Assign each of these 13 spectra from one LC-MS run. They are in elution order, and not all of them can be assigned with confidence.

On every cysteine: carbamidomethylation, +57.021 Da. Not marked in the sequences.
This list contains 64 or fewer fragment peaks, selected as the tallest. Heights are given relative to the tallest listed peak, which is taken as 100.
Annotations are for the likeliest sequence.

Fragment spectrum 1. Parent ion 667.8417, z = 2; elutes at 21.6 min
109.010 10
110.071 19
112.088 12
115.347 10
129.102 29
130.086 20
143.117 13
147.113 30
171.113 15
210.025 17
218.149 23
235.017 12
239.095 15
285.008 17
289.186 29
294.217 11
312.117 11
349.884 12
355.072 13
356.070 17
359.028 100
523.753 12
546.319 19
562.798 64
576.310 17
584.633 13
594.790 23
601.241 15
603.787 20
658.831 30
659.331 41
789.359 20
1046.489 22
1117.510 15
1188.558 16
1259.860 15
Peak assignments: 147.113 y1+ +K, 218.149 y2+ +A, 289.186 y3+ +A, 546.319 y5+ +KE, 171.113 b2+ +VA, 789.359 b7+, 1046.489 b9+ +KE, 523.753 b9++, 1117.510 b10+ +A, 1188.558 b11+ +A, 594.790 b11++, 129.102 y1-H2O+, 130.086 y1-NH3+, 143.117 a2+, 658.831 precursor-H2O++, 659.331 precursor-NH3++, 112.088 R-NH3 immonium
Likeliest peptide: VAMSREDKEAAK - 90%
Mods: none
Backbone bonds with an ion: 5 of 11
Organism: Homo sapiens

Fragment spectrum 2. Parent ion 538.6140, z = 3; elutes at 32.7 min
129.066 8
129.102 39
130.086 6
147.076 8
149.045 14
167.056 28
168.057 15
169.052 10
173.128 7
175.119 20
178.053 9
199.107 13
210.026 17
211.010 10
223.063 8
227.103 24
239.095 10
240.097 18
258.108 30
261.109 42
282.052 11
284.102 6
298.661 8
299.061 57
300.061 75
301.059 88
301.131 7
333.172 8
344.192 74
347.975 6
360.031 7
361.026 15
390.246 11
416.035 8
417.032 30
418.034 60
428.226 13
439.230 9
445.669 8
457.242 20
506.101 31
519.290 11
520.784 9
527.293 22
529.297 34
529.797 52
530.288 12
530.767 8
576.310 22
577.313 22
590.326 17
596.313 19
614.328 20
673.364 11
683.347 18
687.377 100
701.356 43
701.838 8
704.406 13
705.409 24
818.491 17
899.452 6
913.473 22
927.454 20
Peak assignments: 175.119 y1+ +R, 390.246 y3+ +KS, 519.290 y4+ +E, 590.326 y5+ +A, 687.377 y6+ +P, 344.192 y6++, 913.473 y8+ +PE, 457.242 y8++, 428.226 b4+, 527.293 b5+ +V, 614.328 b6+ +S, 701.356 b7+ +S, 927.454 b9+ +PE, 596.313 b6-H2O+, 298.661 b6-H2O++, 683.347 b7-H2O+, 673.364 a7+
Likeliest peptide: RSPSVSSPEPAEKSR - 99%
Mods: none
Backbone bonds with an ion: 9 of 14
Organism: Homo sapiens

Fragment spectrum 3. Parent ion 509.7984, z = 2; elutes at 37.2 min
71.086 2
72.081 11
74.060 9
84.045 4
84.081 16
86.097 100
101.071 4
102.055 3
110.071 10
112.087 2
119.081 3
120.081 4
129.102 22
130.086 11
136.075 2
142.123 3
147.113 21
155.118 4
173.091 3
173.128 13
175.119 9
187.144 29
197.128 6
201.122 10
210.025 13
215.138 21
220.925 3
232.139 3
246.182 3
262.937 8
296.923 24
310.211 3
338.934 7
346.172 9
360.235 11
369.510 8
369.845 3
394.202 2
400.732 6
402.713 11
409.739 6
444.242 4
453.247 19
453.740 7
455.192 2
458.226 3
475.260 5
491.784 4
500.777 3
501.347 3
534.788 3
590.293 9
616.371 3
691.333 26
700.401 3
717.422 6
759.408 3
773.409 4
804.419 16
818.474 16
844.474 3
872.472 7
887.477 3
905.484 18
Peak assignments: 147.113 y1+ +K, 246.182 y2+ +V, 501.347 y4+ +RV, 616.371 y5+ +D, 717.422 y6+ +T, 818.474 y7+ +T, 409.739 y7++, 905.484 y8+ +S, 453.247 y8++, 201.122 b2+ +LS, 773.409 b7+, 872.472 b8+ +V, 129.102 y1-H2O+, 130.086 y1-NH3+, 700.401 y6-NH3+, 400.732 y7-H2O++, 887.477 y8-H2O+, 444.242 y8-H2O++, 173.128 a2+, 72.081 V immonium, 74.060 T immonium, 84.081 K-NH3 immonium, 86.097 L/I immonium, 112.087 R-NH3 immonium
Likeliest peptide: LSTTDRVVK - 99%
Mods: none
Backbone bonds with an ion: 7 of 8

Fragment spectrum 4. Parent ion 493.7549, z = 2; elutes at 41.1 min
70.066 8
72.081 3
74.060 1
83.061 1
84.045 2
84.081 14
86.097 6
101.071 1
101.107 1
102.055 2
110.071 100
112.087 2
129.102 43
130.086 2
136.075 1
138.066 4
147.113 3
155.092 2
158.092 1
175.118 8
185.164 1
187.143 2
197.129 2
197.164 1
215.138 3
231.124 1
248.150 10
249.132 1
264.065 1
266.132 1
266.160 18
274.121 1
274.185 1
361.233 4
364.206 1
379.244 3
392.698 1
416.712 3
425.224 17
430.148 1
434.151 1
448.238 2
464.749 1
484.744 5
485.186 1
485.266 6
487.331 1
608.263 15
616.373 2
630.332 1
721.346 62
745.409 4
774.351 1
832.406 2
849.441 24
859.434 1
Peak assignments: 175.118 y1+ +R, 608.263 y4+ +CCL, 721.346 y5+ +L, 849.441 y6+ +K, 425.224 y6++, 266.160 b2+ +HK, 379.244 b3+ +L, 158.092 y1-NH3+, 416.712 y6-NH3++, 248.150 b2-H2O+, 249.132 b2-NH3+, 361.233 b3-H2O+, 484.744 precursor-H2O++, 274.121 internal LC, 434.151 internal LCC, 84.081 K-NH3 immonium, 86.097 L/I immonium, 101.107 K immonium, 110.071 H immonium, 112.087 R-NH3 immonium
Likeliest peptide: HKLCCLR - 99%
Mods: only the fixed ones
Backbone bonds with an ion: 4 of 6

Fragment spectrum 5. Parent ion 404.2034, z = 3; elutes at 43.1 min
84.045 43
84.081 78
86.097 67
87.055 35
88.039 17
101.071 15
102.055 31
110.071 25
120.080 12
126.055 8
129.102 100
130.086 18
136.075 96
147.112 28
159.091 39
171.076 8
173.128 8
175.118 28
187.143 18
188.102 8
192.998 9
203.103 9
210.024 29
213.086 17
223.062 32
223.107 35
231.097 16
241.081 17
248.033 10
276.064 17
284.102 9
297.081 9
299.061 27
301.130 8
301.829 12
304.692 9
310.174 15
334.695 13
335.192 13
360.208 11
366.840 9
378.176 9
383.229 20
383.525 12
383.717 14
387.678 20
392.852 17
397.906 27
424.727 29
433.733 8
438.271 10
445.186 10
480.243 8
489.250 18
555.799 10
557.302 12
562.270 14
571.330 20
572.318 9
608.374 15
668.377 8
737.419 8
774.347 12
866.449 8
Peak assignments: 147.112 y1+ +K, 310.174 y2+ +Y, 438.271 y3+ +K, 608.374 y5+ +GL, 304.692 y5++, 737.419 y6+ +E, 866.449 y7+ +E, 433.733 y7++, 129.102 y1-H2O+, 130.086 y1-NH3+, 360.208 y6-H2O++, 424.727 y7-H2O++, 489.250 y8-H2O++, 87.055 a1+, 188.102 a2+, 84.045 E-H2O immonium, 84.081 K-NH3 immonium, 86.097 L/I immonium, 102.055 E immonium, 136.075 Y immonium
Likeliest peptide: NTEEEGLKYK - 99%
Mods: none
Backbone bonds with an ion: 6 of 9
Organism: Homo sapiens

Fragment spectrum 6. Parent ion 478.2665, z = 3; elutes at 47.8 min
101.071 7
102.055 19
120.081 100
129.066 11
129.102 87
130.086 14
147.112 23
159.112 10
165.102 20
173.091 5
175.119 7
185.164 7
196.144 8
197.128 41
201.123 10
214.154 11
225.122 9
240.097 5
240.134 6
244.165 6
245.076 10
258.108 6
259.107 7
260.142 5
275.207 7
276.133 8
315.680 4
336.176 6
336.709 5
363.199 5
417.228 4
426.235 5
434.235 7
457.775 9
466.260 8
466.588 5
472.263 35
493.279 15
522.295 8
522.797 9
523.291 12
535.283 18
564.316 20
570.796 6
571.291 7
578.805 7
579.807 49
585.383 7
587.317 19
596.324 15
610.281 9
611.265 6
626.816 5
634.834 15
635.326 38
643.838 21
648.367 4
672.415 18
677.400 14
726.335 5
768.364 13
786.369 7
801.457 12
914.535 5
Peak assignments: 147.112 y1+ +K, 275.207 y2+ +K, 493.279 y4+ +SM, 564.316 y5+ +A, 677.400 y6+ +L, 596.324 y10++, 643.838 b11++, 129.102 y1-H2O+, 130.086 y1-NH3+, 522.797 y9-H2O++, 523.291 y9-NH3++, 587.317 y10-H2O++, 225.122 b2-NH3+, 610.281 b5-H2O+, 611.265 b5-NH3+, 426.235 b7-H2O++, 634.834 b11-H2O++, 635.326 b11-NH3++, 101.071 a1+, 214.154 a2+, 472.263 precursor-H2O+++, 102.055 E immonium
Likeliest peptide: QIEQEKLASMKK - 99%
Mods: none
Backbone bonds with an ion: 6 of 11
Organism: Homo sapiens
Another precursor seems to contribute: FQDELESGKRPK (3+), giving 244.165 y2+, 276.133 b2+, 585.383 y5+, 672.415 y6+, 801.457 y7+, 914.535 y8+

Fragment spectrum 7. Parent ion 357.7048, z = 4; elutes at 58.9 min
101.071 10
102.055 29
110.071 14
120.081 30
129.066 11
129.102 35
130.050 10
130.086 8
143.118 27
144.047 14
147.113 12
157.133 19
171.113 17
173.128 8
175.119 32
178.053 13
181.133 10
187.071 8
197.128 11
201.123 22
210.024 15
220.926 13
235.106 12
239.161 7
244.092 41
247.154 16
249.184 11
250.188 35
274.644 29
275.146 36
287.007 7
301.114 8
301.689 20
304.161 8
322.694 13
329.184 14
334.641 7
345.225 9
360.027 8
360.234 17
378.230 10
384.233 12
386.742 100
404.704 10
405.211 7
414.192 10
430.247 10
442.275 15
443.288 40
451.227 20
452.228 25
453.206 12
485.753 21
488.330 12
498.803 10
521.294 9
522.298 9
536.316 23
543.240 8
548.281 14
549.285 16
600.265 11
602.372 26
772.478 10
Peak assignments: 147.113 y1+ +K, 360.234 y3+ +GR, 488.330 y4+ +K, 602.372 y5+ +N, 301.689 y5++, 772.478 y7+ +GL, 386.742 y7++, 443.288 y8++ +I, 536.316 y10++ +GE, 129.066 b2+ +AG, 244.092 b3+ +D, 543.240 b6+ +LGE, 129.102 y1-H2O+, 130.086 y1-NH3+, 378.230 y7-NH3++, 498.803 y9-H2O++, 101.071 a2+, 102.055 E immonium
Likeliest peptide: AGDLGEIGLNKGRK - 99%
Mods: none
Backbone bonds with an ion: 9 of 13
Organism: Homo sapiens
Another precursor seems to contribute: VQRHPFER (3+), giving 175.119 y1+, 304.161 y2+, 384.233 b3+, 451.227 y3+, 521.294 b4+, 548.281 y4+

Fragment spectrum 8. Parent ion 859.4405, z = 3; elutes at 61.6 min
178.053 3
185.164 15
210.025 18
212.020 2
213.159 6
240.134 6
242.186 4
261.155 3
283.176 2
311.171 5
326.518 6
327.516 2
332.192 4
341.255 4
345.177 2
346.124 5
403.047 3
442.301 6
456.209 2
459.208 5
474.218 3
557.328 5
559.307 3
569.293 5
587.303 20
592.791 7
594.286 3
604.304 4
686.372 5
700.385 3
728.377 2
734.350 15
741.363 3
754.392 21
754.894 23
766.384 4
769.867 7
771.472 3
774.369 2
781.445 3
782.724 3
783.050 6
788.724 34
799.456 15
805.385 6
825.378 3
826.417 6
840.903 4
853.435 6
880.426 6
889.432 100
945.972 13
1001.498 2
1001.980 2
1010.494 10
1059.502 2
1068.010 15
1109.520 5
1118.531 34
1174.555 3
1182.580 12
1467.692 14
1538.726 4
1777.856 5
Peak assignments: 261.155 y3+ +GGK, 332.192 y4+ +A, 604.304 y7+ +GSQ, 741.363 y8+ +H, 592.791 y12++, 1467.692 y15+ +PAD, 734.350 y15++, 1538.726 y16+ +A, 769.867 y16++, 805.385 y17++ +A, 840.903 y18++ +A, 1777.856 y19+ +P, 889.432 y19++, 945.972 y20++ +L, 1010.494 y21++ +E, 1068.010 y22++ +D, 1118.531 y23++ +T, 1182.580 y24++ +K, 788.724 y24+++, 826.417 y25+++ +I, 213.159 b2+ +VI, 341.255 b3+ +K, 442.301 b4+ +T, 557.328 b5+ +D, 686.372 b6+ +E, 799.456 b7+ +L, 880.426 y19-H2O++, 1001.498 y21-H2O++, 1001.980 y21-NH3++, 1059.502 y22-NH3++, 1109.520 y23-H2O++, 781.445 b7-H2O+, 185.164 a2+, 853.435 precursor-H2O+++, 240.134 internal PAA, 242.186 internal IK, 311.171 internal PAAA, 345.177 internal KTD, 346.124 internal TDE, 459.208 internal TDEL, 474.218 internal KTDE
Likeliest peptide: VIKTDELPAAAPADSAREHGSQAGGK - 99%
Mods: none
Backbone bonds with an ion: 16 of 25
Organism: Mus musculus

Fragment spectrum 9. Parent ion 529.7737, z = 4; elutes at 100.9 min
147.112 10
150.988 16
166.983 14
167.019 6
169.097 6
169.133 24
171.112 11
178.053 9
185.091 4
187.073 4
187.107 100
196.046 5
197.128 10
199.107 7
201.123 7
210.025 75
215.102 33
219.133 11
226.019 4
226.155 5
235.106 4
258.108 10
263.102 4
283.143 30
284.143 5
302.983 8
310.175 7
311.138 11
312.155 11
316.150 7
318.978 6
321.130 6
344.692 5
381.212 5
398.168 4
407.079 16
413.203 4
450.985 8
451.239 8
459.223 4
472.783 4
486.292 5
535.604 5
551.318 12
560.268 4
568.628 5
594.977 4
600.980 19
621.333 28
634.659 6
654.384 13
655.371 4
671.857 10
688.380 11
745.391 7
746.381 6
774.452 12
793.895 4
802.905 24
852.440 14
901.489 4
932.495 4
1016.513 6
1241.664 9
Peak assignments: 147.112 y1+ +K, 310.175 y2+ +Y, 381.212 y3+ +A, 551.318 y5+ +GL, 688.380 y6+ +H, 344.692 y6++, 901.489 y8+ +NV, 1016.513 y9+ +D, 1241.664 y11+ +PK, 621.333 y11++, 671.857 y12++ +T, 745.391 y13++ +F, 802.905 y14++ +D, 535.604 y14+++, 852.440 y15++ +V, 568.628 y15+++, 600.980 y16+++ +P, 450.985 y16++++, 634.659 y17+++ +T, 215.102 b2+ +DV, 316.150 b3+ +T, 413.203 b4+ +P, 793.895 y14-H2O++, 187.107 a2+, 169.133 internal PV-CO, 171.112 internal GL, 197.128 internal PV, 199.107 internal TP, 201.123 internal VT, 226.155 internal PK, 235.106 internal AY, 263.102 internal DF, 312.155 internal PVD, 459.223 internal PVDF, 560.268 internal PVDFT, 451.239 y16++++ M+1
Likeliest peptide: DVTPVDFTPKDNVHGLAYK - 99%
Mods: none
Backbone bonds with an ion: 14 of 18
Organism: Homo sapiens

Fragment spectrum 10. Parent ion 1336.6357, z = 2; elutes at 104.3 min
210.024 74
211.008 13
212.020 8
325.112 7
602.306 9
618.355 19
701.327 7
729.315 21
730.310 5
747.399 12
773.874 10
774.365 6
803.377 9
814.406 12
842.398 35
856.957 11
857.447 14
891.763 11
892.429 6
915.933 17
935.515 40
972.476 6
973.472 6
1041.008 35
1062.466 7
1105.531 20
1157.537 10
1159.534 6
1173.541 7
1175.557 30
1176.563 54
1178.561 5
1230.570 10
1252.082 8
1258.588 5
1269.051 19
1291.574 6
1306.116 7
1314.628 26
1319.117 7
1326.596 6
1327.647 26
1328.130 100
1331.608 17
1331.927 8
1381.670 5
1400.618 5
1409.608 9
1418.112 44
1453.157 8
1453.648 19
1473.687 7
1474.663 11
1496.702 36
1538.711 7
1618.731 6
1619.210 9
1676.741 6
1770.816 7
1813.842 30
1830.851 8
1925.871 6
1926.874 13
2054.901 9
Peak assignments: 618.355 y5+, 747.399 y6+ +E, 1176.563 y9+ +WNE, 1291.574 y10+ +D, 1830.851 y15+, 915.933 y15++, 972.476 y16++ +I, 1041.008 y17++ +H, 1105.531 y18++ +E, 729.315 b6+, 842.398 b7+ +I, 1381.670 b12+, 1496.702 b13+ +D, 1925.871 b16+ +WNE, 2054.901 b17+ +E, 973.472 y8-NH3+, 1159.534 y9-NH3+, 1813.842 y15-NH3+, 814.406 a7+, 1327.647 precursor-H2O++, 1328.130 precursor-NH3++, 1926.874 b16+ M+1
Likeliest peptide: LGYEEHIPGQTRDWNEELQTTR - 90%
Mods: none
Backbone bonds with an ion: 8 of 21

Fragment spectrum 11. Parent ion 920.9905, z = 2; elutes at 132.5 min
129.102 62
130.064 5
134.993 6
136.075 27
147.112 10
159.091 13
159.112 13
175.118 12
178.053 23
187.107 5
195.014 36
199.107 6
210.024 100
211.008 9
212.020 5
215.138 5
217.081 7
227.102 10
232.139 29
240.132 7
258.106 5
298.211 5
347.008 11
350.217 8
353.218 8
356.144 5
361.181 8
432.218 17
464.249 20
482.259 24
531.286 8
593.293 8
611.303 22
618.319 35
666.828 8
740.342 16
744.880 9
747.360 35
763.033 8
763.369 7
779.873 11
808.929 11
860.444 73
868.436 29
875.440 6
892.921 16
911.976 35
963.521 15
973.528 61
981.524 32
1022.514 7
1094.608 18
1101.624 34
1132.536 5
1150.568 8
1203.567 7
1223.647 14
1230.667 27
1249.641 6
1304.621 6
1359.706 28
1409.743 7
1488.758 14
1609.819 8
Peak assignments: 175.118 y1+ +R, 232.139 y2+ +G, 361.181 y3+ +E, 432.218 y4+ +A, 531.286 y5+ +V, 618.319 y6+ +S, 747.360 y7+ +E, 860.444 y8+ +L, 973.528 y9+ +I, 1101.624 y10+ +K, 1230.667 y11+ +E, 1359.706 y12+ +E, 1488.758 y13+ +E, 744.880 y13++, 808.929 y14++ +K, 353.218 b3+ +(pyro)-QLK, 482.259 b4+ +E, 611.303 b5+ +E, 740.342 b6+ +E, 868.436 b7+ +K, 981.524 b8+ +I, 1094.608 b9+ +L, 1223.647 b10+ +E, 1409.743 b12+ +SV, 1609.819 b14+ +AE, 464.249 b4-H2O+, 593.293 b5-H2O+, 963.521 b8-H2O+, 911.976 precursor-H2O++, 159.112 internal SV-CO, 187.107 internal SV, 217.081 internal ES, 258.106 internal AEG
Likeliest peptide: (pyro)-QLKEEEKILESVAEGR - 99%
Mods: cyclisation to pyroglutamate on the N-terminus
Backbone bonds with an ion: 14 of 15
Another precursor seems to contribute: STGEAFVQFASQEIAEK (2+), giving 147.112 y1+, 875.440 y8+, 1022.514 y9+, 1150.568 y10+, 1249.641 y11+

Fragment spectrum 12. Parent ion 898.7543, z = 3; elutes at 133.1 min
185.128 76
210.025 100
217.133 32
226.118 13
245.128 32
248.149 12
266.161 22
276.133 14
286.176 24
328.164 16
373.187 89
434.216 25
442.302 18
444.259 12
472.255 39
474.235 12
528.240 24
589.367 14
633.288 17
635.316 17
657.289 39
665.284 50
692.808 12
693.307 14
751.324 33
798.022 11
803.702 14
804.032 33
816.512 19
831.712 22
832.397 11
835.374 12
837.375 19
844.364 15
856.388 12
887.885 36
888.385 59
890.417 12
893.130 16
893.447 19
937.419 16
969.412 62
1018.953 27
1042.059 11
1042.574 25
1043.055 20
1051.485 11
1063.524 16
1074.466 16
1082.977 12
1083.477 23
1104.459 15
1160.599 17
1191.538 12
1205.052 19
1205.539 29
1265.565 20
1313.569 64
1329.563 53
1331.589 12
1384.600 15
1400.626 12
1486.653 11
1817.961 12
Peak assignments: 434.216 y3+ +CVR, 751.324 y6+ +AMD, 888.385 y7+ +H, 1313.569 y11+, 657.289 y11++, 1384.600 y12+ +A, 692.808 y12++, 844.364 y14++ +W(ox)T, 887.885 y15++ +S, 969.412 y16++ +Y, 1018.953 y17++ +V, 1082.977 y18++ +Q, 1205.052 y20++ +PF, 837.375 y21+++ +T, 185.128 b2+ +IA, 286.176 b3+ +T, 835.374 y14-H2O++, 1074.466 y18-NH3++, 373.187 internal PFQ, 472.255 internal PFQV, 474.235 internal TPFQ, 635.316 internal PFQVY, 693.307 y12++ M+1, 1083.477 y18++ M+1
Likeliest peptide: IATPFQVYSW(ox)TAPQAEHAMDCVR - 95%
Mods: oxidation on W10
Backbone bonds with an ion: 12 of 22

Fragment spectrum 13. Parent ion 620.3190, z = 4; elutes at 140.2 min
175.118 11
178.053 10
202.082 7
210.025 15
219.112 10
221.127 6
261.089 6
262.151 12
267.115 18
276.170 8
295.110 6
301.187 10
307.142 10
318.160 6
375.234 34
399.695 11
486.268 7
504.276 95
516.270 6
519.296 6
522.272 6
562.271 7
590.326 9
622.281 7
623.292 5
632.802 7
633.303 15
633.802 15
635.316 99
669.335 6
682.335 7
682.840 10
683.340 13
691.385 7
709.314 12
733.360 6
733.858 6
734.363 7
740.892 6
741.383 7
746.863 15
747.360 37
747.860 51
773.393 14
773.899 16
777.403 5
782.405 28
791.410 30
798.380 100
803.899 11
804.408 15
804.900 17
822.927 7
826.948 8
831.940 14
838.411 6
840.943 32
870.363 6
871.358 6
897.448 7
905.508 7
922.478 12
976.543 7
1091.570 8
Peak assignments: 669.335 y6+, 791.410 y15++, 683.340 b6+, 782.405 b7+ +V, 897.448 b8+ +D, 1091.570 b10-H2O+
Likeliest peptide: VLQNNNVDLVNIGSTDIVDGNHK - 60%

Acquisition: Species listed for the study: Homo sapiens and Mus musculus. Enzyme: trypsin. Acquired on Q Exactive.